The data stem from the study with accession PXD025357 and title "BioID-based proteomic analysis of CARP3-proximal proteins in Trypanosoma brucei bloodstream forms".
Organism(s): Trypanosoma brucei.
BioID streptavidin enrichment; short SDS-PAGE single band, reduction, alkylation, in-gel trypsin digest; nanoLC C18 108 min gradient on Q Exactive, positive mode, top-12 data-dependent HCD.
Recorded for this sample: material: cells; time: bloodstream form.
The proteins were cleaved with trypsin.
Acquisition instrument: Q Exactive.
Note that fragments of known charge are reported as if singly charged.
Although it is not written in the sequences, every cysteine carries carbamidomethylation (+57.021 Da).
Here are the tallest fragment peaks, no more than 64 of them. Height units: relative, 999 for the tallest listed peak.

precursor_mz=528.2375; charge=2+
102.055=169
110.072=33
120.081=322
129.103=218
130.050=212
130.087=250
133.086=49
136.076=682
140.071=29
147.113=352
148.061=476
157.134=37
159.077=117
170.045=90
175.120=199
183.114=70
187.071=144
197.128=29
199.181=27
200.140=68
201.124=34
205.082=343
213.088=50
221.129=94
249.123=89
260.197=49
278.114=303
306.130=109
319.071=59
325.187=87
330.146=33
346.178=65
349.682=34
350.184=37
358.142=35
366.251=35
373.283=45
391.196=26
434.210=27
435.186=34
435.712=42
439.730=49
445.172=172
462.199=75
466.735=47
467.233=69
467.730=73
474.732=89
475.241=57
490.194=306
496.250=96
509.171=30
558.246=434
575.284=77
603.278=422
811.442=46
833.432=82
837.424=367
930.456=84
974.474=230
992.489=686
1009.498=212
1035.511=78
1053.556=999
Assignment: (-17.03)-QTYNIFTGE
Reliability: 99%
Chemical formula: C48H66N10O17 | Theoretical neutral mass: 1054.4607 Da | Mass error: -0.3 ppm | Explained intensity: 35% | Organism: Trypanosoma brucei | Residues the ladder does not order: Q1-T2, Y3-N4
Annotation:
- imm E, 102.055
- imm F, 120.081
- y1-H2O, 130.050
- imm Y, 136.076
- y1, 148.061
- y2-H2O, 187.071
- y2, 205.082
- b2, 213.088
- y3, 306.130
- b3-H2O, 358.142
- int. YNI, 391.196
- y4-H2O, 435.186
- a4, 462.199
- b4, 490.194
- a5, 575.284
- b5, 603.278